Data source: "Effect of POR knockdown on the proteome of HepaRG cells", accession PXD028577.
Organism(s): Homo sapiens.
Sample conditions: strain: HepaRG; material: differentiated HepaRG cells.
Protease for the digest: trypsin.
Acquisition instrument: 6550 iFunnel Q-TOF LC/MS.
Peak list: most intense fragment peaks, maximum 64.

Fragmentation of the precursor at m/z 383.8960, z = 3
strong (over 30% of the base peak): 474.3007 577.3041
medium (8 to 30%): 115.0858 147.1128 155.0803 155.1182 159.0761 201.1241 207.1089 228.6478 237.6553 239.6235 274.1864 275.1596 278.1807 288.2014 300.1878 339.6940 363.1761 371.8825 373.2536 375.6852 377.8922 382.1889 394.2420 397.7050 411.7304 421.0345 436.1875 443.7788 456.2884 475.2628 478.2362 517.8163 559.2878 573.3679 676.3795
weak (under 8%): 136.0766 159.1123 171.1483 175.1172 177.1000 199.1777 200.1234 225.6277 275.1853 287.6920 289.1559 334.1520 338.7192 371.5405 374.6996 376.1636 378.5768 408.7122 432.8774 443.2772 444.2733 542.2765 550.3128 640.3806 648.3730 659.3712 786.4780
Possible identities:
1) GHSVPVVTVVR (confidence 0.99)
PTMs: none | Elemental formula: C51H88N16O14 | Theoretical neutral mass: 1148.6666 Da | Intensity explained: 51% | Protein match: Protein HTATIP2 (HTATIP2, Q9BUP3) | Residues: 198-208 | Protein's organism: Homo sapiens
Peaks accounted for:
474.3007  y(4)
577.3041  b(6)
377.8922  p-H2O+++
239.6235  b(5)++
237.6553  y(4)++
373.2536  y(3)
274.1864  y(2)
201.1241  internal VT
573.3679  y(5)
559.2878  b(6)-H2O
228.6478  y(4)-H2O++
676.3795  b(7)
363.1761  b(4)-H2O
278.1807  y(5)-H2O++
456.2884  y(4)-H2O
300.1878  internal VVT
478.2362  b(5)
289.1559  b(6)++
175.1172  y(1)